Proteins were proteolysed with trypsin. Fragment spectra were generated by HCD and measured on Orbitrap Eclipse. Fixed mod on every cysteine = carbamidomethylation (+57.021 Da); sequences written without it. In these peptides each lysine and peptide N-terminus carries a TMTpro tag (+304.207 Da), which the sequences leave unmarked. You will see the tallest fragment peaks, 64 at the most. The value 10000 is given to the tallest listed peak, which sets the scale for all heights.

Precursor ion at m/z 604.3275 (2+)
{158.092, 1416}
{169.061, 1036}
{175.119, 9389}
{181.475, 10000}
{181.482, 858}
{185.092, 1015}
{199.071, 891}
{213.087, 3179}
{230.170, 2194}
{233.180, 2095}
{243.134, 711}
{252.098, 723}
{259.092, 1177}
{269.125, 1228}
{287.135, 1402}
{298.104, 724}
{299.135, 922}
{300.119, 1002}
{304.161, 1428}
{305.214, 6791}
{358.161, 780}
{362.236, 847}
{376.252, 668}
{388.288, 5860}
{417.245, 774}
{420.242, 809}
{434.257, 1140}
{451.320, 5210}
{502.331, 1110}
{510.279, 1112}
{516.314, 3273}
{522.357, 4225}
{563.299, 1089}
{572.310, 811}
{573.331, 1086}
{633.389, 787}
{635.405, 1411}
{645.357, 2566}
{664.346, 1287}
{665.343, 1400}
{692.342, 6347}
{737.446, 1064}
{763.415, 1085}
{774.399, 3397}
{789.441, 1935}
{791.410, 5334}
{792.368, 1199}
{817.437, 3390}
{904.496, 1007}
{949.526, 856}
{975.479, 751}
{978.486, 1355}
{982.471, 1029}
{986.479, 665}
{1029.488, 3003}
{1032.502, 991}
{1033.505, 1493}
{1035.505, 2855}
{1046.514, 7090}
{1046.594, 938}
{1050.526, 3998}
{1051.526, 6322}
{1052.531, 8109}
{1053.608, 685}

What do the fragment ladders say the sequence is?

The precursor at m/z 604.3275 with charge 2+ has a neutral mass of 1206.640 Da.

y series, C-terminal end first, starting from the mass of water plus a proton (19.018):
y1 175.119: +156.101 = R
y2 304.161: +129.042 = E
y3 417.245: +113.084 = L/I
y4 516.314: +99.069 = V
y5 645.357: +129.043 = E
y6 774.399: +129.042 = E
The last y ion falls 433.25 short of MH+, which corresponds to E with the terminal +304.21

b series read N-terminus first; origin at a proton (1.007):
b1 434.257: +433.250 = E with the terminal +304.21
b2 563.299: +129.042 = E
b3 692.342: +129.043 = E
b4 791.410: +99.068 = V
b5 904.496: +113.086 = L/I
From the last b ion to the whole peptide (MH+, less water): 285.14 = perhaps E + R, or V + W (order unknown)

The sequence assigned to this spectrum is EEEVIER, and its computed mass is 1206.642 Da. These steps cannot tell L from I.

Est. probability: 0.99
Labelled peaks: 175.119 y1, 305.214 cleaved tag, 692.342 b3, 791.410 b4, 774.399 y6, 516.314 y4, 645.357 y5, 304.161 y2, 158.092 y1-NH3, 287.135 y2-NH3, 664.346 a3, 434.257 b1, 563.299 b2, 763.415 a4, 904.496 b5, 358.161 int(EEV), 417.245 y3